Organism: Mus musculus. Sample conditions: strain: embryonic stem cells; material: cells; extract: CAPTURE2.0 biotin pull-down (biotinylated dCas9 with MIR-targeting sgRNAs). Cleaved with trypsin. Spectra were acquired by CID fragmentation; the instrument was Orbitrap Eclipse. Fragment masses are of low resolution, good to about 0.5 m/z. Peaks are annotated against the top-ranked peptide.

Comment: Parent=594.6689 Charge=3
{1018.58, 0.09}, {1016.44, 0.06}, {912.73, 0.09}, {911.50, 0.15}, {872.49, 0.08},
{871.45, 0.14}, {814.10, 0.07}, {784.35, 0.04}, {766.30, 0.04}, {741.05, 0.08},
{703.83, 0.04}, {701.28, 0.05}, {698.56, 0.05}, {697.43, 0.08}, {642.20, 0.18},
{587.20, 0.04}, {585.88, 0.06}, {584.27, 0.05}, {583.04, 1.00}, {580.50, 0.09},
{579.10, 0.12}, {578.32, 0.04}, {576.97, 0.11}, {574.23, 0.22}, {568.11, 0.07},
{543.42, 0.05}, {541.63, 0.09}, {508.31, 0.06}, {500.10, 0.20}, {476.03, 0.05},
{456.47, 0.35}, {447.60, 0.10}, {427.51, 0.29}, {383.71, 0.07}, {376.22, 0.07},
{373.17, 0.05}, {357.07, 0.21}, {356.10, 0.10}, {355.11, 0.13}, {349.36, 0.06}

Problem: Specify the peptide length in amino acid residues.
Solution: Length: 15 residues.

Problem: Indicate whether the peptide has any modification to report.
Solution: Yes: a TMT 6/10/11-plex tag on the N-terminus.

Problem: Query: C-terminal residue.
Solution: R = arginine.

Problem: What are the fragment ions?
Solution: 587.20 -> y5, 701.28 -> y6, 911.50 -> y8, 456.47 -> y8²⁺, 543.42 -> y10²⁺, 697.43 -> b5, 784.35 -> b6, 871.45 -> b7, 541.63 -> b9²⁺, 642.20 -> b11²⁺, 500.10 -> y4 or y9²⁺, 698.56 -> b5 iso1, 872.49 -> b7 iso1

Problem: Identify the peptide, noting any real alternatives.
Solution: [TMT6plex]-IPSAVSSPLNSPLDR
Estimated confidence: 99%
Lower-ranked matches: -